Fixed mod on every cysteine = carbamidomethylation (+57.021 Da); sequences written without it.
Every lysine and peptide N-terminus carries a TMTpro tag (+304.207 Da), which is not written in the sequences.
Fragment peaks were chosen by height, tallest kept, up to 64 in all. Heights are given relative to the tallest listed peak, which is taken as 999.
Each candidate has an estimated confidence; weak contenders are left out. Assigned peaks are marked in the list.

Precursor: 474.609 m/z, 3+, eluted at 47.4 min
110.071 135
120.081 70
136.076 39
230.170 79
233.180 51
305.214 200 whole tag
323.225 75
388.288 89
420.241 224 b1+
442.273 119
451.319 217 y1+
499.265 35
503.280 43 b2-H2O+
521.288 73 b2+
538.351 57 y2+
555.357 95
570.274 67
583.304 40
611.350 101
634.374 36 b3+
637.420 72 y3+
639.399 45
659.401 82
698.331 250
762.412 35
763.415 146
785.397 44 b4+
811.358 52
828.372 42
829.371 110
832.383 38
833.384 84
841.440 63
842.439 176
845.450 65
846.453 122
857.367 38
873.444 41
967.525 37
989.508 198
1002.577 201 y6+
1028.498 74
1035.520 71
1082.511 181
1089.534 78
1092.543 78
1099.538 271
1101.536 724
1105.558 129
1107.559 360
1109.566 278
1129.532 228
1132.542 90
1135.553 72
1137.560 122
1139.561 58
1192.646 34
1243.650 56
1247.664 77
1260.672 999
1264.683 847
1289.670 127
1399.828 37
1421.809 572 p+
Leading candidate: DTIEVSK, carrying a sodium ion in place of a proton (+21.982 Da) at an undetermined site (40%); none of these (60%)

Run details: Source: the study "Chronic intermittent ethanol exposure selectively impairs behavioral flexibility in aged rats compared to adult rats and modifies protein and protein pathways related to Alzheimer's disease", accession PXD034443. The origin of the sample is Rattus norvegicus. Sample details: material: hippocampus; time: aged (70 weeks old at start); tmt mix: ethanol gavage and water gavage rats; fraction: 21. Digestion protease: trypsin. Acquisition was done on Q Exactive HF.